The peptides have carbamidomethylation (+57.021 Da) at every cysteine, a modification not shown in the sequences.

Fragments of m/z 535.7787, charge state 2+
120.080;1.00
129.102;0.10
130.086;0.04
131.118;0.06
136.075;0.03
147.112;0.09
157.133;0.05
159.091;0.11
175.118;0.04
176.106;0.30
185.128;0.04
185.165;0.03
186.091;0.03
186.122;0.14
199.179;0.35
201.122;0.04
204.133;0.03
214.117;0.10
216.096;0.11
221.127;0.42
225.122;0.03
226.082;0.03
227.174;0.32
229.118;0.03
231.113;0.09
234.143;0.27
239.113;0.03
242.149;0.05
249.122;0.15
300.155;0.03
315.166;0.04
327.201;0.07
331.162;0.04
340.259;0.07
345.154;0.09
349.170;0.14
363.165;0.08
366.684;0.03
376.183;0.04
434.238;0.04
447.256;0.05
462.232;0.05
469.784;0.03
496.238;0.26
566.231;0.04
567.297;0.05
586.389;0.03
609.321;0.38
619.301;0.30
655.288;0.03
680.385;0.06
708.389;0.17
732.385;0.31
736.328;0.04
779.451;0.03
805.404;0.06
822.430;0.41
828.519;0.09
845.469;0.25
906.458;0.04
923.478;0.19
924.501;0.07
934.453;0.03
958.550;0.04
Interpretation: FTNVLFDSK
P(correct): 99%
Calculated monoisotopic mass: 1069.5444 Da | Precursor error: -1.5 ppm | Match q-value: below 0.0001 | Taxon: Caenorhabditis elegans | Observed mass: 1069.543 Da | Residues the ladder does not order: none
Matched peaks:
120.080;1.00 "Imm-F"
129.102;0.10 "y1-H2O"
130.086;0.04 "y1-NH3"
131.118;0.06 "unassigned"
136.075;0.03 "unassigned"
147.112;0.09 "y1"
157.133;0.05 "unassigned"
159.091;0.11 "unassigned"
175.118;0.04 "unassigned"
176.106;0.30 "unassigned"
185.128;0.04 "unassigned"
185.165;0.03 "unassigned"
186.091;0.03 "unassigned"
186.122;0.14 "int NV-CO"
199.179;0.35 "unassigned"
201.122;0.04 "unassigned"
204.133;0.03 "unassigned"
214.117;0.10 "int NV"
216.096;0.11 "int TN"
221.127;0.42 "a2"
225.122;0.03 "unassigned"
226.082;0.03 "unassigned"
227.174;0.32 "unassigned"
229.118;0.03 "unassigned"
231.113;0.09 "b2-H2O"
234.143;0.27 "y2"
239.113;0.03 "unassigned"
242.149;0.05 "unassigned"
249.122;0.15 "b2"
300.155;0.03 "unassigned"
315.166;0.04 "int TNV"
327.201;0.07 "int NVL"
331.162;0.04 "y3-H2O"
340.259;0.07 "unassigned"
345.154;0.09 "b3-H2O"
349.170;0.14 "y3"
363.165;0.08 "b3"
366.684;0.03 "unassigned"
376.183;0.04 "int LFD"
434.238;0.04 "a4"
447.256;0.05 "unassigned"
462.232;0.05 "b4"
469.784;0.03 "unassigned"
496.238;0.26 "y4"
566.231;0.04 "unassigned"
567.297;0.05 "unassigned"
586.389;0.03 "unassigned"
609.321;0.38 "y5"
619.301;0.30 "unassigned"
655.288;0.03 "unassigned"
680.385;0.06 "unassigned"
708.389;0.17 "y6"
732.385;0.31 "unassigned"
736.328;0.04 "unassigned"
779.451;0.03 "unassigned"
805.404;0.06 "y7-NH3"
822.430;0.41 "y7"
828.519;0.09 "unassigned"
845.469;0.25 "unassigned"
906.458;0.04 "y8-NH3"
923.478;0.19 "y8"
924.501;0.07 "unassigned"
934.453;0.03 "unassigned"
958.550;0.04 "unassigned"

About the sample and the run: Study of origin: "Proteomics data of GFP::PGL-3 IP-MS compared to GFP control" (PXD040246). Derived from Caenorhabditis elegans. Conditions of this sample: material: embryos; treatment: heat stress (26 °C); extract: GFP-Trap immunoprecipitation. Proteolysis: trypsin. Mass spectrometer Orbitrap Exploris 480, fragmentation HCD.